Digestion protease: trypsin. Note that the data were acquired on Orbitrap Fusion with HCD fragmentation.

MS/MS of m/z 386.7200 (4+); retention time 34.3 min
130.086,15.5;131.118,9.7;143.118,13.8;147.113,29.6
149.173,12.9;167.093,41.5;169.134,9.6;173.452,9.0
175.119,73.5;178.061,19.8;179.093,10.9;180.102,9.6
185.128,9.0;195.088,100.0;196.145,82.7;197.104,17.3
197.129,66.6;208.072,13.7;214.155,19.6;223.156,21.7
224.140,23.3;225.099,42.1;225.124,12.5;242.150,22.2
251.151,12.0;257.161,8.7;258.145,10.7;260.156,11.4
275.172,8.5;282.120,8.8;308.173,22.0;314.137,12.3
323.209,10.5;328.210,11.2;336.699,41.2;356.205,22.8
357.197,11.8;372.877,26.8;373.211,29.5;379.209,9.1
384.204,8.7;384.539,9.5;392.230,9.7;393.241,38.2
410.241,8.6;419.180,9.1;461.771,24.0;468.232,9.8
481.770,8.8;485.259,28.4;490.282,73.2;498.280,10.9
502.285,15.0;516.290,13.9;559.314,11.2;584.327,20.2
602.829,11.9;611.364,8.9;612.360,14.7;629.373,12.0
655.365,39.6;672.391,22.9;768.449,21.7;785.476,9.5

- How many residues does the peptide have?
  14 residues in total.

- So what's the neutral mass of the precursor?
  1542.851 Da [(m/z − 1.00728) × 4].

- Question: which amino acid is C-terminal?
  Arginine, written R.

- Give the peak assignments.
  130.086 y3(3+)
167.093 int(HG-CO)
175.119 y1
185.128 int(IA)
195.088 int(HG)
197.104 int(SH-CO)
214.155 a2
223.156 int(HI-CO)
224.140 b2-H2O
225.099 int(SH)
225.124 b2-NH3
242.150 b2
251.151 int(HI)
282.120 int(SHG)
308.173 int(GHI)
323.209 b3-H2O
336.699 y6(2+)
372.877 y10(3+)
373.211 y10(3+) 13C
379.209 int(GHIA)
393.241 y7(2+)
410.241 b4-H2O
419.180 int(SHGH)
461.771 y8(2+)
481.770 y9-NH3(2+)
485.259 y4-NH3
490.282 y9(2+)
502.285 y4
584.327 y5-NH3
655.365 y6-NH3
672.391 y6
768.449 y7-NH3
785.476 y7

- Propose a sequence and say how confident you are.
  QIVSHGHIAVNGRR (99%)

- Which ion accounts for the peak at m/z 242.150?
  mz=242.150; ion=b2; description=the first 2 residues (QI), charge 1+

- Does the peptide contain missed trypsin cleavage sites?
  Missed after R13; count 1.

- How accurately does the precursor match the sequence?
  Error in ppm: +1.1 (calculated m/z 386.7196).

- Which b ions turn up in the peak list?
  b2.